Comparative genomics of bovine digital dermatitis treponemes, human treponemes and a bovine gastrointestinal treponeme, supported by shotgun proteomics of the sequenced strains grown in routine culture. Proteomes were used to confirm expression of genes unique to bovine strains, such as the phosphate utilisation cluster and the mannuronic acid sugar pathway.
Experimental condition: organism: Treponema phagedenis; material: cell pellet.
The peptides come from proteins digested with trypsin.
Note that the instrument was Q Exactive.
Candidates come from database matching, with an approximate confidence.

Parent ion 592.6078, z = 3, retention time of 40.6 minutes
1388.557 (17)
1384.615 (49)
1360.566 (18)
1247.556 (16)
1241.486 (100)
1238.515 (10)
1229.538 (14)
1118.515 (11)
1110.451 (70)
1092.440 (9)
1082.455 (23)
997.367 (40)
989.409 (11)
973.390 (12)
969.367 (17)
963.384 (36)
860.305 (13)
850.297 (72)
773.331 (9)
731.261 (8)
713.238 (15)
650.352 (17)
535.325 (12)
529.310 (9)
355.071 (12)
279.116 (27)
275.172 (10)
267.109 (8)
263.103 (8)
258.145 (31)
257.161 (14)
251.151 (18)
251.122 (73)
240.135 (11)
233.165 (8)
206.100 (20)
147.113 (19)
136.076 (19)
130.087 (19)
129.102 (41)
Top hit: MFLHEDESHDFIQK
ID confidence: very strong
Share of listed intensity explained: 57%
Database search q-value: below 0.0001
Protein match: Uncharacterized protein (FUT82_06750, A0A0B7GW28)
Order not shown by the fragments: M1-F2, E7-S8
Ion assignments:
* 147.113 = y1
* 275.172 = y2
* 535.325 = y4
* 650.352 = y5
* 1118.515 = y9
* 1247.556 = y10
* 1384.615 = y11
* 279.116 = b2
* 773.331 = b6
* 989.409 = b8
* 1241.486 = b10
* 1388.557 = b11
* 129.102 = y1-H2O
* 130.087 = y1-NH3
* 257.161 = y2-H2O
* 258.145 = y2-NH3
* 1229.538 = y10-H2O
* 251.122 = a2
* 1360.566 = a11
* 251.151 = internal-LH
* 263.103 = internal-DF
* 267.109 = internal-HE